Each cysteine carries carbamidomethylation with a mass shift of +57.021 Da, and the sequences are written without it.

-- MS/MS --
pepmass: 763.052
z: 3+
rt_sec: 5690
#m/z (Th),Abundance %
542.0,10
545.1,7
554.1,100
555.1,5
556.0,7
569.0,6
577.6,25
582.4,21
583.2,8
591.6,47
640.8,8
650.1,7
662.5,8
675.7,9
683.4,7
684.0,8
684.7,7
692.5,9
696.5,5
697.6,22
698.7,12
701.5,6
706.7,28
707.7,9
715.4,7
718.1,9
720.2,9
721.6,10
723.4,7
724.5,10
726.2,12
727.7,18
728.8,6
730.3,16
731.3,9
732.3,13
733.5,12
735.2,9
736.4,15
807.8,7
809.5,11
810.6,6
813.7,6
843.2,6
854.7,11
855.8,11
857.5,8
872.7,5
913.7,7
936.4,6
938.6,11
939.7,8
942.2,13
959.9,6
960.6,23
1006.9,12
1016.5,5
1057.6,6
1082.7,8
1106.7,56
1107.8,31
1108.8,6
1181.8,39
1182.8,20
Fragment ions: y9++ = 554.1 | y9 = 1106.7 | b13++ = 591.6 | b13 = 1181.8 | y9 isotope = 1107.8 | b7 = 582.4 | b13 isotope = 1182.8 | b20++ = 1006.9 | y6 = 809.5 | y7 = 938.6 | b12++ = 542.0 | b15++ = 675.7 | b12 = 1082.7 | y5 = 662.5 | y7 isotope = 939.7 | b19++ = 913.7 | y6 isotope = 810.6 | b17++ = 813.7
Proposed peptide: AGGPGLERGETGVPAEFSIWTR - good, 90%
PTMs: none; Molecular formula: C101H155N29O32; Calculated mass: 2286.1393 Da; Matched intensity: 47%; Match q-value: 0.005; Protein match: Filamin B (FLNB, A0A1D5NYG3); Taxon: Gallus gallus; Order not fixed by the main ion series: A1-E7, R8-G12, P14-A15, S18-I19, T21-R22

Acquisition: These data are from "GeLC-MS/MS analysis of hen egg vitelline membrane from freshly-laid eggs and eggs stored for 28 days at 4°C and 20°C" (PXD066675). The sample comes from Gallus gallus. Sample conditions: strain: Lohmann Tradition laying hens; material: egg vitelline membrane; time: 28 days storage; treatment: storage at 4 °C. Proteins were subjected to digestion with trypsin. MS/MS acquired on LTQ Orbitrap Velos. The fragment scans are low resolution (about ±0.5 m/z).